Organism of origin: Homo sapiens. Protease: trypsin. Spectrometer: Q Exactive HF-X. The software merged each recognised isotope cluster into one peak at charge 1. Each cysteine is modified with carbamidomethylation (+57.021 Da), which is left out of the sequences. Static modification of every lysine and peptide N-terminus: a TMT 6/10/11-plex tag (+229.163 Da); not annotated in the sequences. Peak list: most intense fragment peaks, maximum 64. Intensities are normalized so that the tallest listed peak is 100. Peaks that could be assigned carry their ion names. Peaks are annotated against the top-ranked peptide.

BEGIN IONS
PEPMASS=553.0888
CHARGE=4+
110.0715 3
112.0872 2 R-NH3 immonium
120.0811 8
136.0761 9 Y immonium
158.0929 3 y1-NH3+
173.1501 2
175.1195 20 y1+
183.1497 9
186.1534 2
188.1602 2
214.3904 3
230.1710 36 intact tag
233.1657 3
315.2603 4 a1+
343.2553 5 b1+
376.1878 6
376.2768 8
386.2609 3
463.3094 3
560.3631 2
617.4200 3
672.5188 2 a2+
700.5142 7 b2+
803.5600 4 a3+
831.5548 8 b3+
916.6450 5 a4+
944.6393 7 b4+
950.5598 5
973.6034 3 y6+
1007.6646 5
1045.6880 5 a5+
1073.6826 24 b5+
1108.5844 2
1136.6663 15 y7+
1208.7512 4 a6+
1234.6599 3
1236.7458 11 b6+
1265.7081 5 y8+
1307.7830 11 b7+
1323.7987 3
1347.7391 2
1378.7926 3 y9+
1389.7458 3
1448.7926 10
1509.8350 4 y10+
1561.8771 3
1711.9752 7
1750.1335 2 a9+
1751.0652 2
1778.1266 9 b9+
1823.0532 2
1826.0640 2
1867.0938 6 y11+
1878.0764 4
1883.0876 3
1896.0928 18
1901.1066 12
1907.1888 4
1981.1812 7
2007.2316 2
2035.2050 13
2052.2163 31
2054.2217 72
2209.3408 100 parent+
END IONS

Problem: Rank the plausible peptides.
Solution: IKMLEYALKQER
Estimated confidence: 99%
Runners-up: none in contention

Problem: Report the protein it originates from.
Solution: Striatin-3 (STRN3, Q13033), residues 118 to 129 (other genes whose proteins hold it: 2).

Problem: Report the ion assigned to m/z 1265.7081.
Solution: What appears at m/z 1265.7081 is y8+, namely the last 8 residues (EYALKQER), charge 1+.